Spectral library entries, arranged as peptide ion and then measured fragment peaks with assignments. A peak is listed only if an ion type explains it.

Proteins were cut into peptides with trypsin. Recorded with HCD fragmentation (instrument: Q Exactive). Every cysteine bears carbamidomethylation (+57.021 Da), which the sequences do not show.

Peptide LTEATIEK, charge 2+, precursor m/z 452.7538
86.097	100 Imm-L/I
690.367	35 y(6)
187.144	33 a(2)
791.414	30 y(7)
215.139	19 b(2)
561.325	15 y(5)
197.129	8 b(2)-H2O
276.156	8 y(2)
147.113	7 y(1)
129.102	6 y(1)-H2O
490.287	6 y(4)
258.145	6 y(2)-H2O
672.352	5 y(6)-H2O
389.239	5 y(3)
302.135	4 internal TEA
130.086	4 y(1)-NH3
443.748	4 p-H2O²⁺
396.210	3 y(7)²⁺
231.098	3 internal TE
84.082	3 Imm-K-NH3
74.061	3 Imm-T
102.056	3 Imm-E
326.171	3 b(3)-H2O
498.256	3 b(5)-H2O
284.124	2 internal TEA-H2O
84.045	2 Imm-E-H2O
773.407	2 y(7)-H2O
203.103	2 internal TE-CO
516.264	2 b(5)
344.181	2 b(3)
P(correct): 99%